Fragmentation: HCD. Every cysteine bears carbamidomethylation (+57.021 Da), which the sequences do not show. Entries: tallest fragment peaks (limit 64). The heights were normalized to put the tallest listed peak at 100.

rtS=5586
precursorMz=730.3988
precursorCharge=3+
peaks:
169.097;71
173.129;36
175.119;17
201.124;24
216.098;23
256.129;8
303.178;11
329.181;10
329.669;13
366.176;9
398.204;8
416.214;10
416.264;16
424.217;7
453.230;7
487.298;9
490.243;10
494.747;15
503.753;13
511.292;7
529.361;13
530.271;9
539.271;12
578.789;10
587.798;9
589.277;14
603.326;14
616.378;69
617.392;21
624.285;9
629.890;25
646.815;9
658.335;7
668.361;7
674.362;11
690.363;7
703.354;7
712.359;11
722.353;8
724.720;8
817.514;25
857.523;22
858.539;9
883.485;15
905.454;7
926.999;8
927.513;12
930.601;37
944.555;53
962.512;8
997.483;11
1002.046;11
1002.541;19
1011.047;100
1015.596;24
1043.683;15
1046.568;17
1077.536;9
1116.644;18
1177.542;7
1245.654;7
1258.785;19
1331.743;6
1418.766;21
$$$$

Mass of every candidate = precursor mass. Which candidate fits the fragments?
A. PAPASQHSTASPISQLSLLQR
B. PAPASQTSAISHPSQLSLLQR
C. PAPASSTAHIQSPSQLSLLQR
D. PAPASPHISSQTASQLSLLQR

Option D. Compare the matched b and y ions: 13 for A, 13 for B, 13 for C and 20 for D.

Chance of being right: 99%
Peak labels: 175.12 y1 +R, 303.18 y2 +Q, 416.26 y3 +L, 616.38 y5 +SL, 857.52 y7 +QL, 944.56 y8 +S, 1015.60 y9 +A, 1116.64 y10 +T, 1331.74 y12 +SQ, 1418.77 y13 +S, 883.49 y16^2+ +PHI, 927.00 y17^2+ +S, 962.51 y18^2+ +A, 1011.05 y19^2+ +P, 674.36 y19^3+, 1046.57 y20^2+ +A, 169.10 b2 +PA, 424.22 b5 +PAS, 658.34 b7 +PH, 329.67 b7^2+, 587.80 b12^2+, 1002.05 y19-H2O^2+, 1002.54 y19-NH3^2+, 578.79 b12-H2O^2+, 722.35 b15-NH3^2+, 724.72 parent-NH3^3+, 216.10 int SQ, 256.13 int PAS, 329.18 int SQL, 490.24 int PASPH, 603.33 int PASPHI
Apparently also in the isolation window: TVSQIISLQTLKK/2 at m/z 729.95, with 201.12 b2, 416.21 b4, 817.51 y7, 930.60 y8, 1043.68 y9, 1258.79 y11